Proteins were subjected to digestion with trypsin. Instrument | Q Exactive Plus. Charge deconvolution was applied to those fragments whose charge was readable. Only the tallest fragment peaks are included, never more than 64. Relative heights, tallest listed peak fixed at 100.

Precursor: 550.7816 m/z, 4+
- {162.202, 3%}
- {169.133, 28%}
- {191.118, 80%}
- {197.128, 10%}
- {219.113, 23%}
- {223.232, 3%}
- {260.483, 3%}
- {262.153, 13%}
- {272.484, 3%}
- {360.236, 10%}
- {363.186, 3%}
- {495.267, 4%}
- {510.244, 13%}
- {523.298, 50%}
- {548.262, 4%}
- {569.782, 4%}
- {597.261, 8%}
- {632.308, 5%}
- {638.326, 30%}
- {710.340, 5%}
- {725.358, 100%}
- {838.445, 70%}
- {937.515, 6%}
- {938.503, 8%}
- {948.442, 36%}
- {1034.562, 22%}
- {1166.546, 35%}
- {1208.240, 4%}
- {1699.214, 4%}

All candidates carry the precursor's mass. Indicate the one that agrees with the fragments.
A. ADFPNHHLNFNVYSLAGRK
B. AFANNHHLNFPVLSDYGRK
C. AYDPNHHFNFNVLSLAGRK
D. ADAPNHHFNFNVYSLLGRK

Candidate B: AFANNHHLNFPVLSDYGRK.

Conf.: 0.99
What each peak is:
internal PV-CO	169.133
a2	191.118
internal PV	197.128
b2	219.113
y4(2+)	262.153
y3	360.236
y6(2+)	363.186
b9(2+)	510.244
y4	523.298
b11(2+)	632.308
y5	638.326
y6	725.358
y7	838.445
y8	937.515
y9	1034.562
b10	1166.546